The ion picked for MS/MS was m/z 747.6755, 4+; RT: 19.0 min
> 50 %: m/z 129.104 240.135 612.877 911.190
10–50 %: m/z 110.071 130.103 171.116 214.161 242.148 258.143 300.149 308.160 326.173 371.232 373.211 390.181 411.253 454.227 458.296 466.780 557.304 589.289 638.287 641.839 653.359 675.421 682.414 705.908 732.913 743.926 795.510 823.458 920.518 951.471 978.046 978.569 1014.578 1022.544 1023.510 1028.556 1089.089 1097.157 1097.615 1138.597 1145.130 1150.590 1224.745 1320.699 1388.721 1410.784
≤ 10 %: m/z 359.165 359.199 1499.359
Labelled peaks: 129.104 is y1-H2O, 240.135 is b2-H2O, 612.877 is y11^2, 1224.745 is y11, 1028.556 is y20^2, 326.173 is internal PLD, 458.296 is y4, 682.414 is b6, 732.913 is b14^2, 795.510 is b7, 978.046 is y19^2, 1014.578 is y9, 466.780 is b8^2, 675.421 is internal PTILIH, 110.071 is imm. H, 258.143 is b2, 705.908 is y13^2, 1145.130 is y22-NH3^2, 1410.784 is y13
Candidate peptides:
#1 KEPTILIHTSGTSVLGEPLDANKKPTLK: 0.90
PTMs: none; Chemical formula: C133H227N35O42; Bonds covered: 10 of 27; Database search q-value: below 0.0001; Order not fixed by the main ion series: K1-E2, P3-L6, S10-V14, G16-E17, P18-L19, D20-K24, P25-K28

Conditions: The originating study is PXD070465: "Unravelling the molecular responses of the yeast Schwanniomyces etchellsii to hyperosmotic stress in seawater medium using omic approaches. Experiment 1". Sample conditions: organism: Schwanniomyces etchellsii; strain: CECT 11406; material: yeast cells. Protease: trypsin. MS used: TripleTOF 6600+.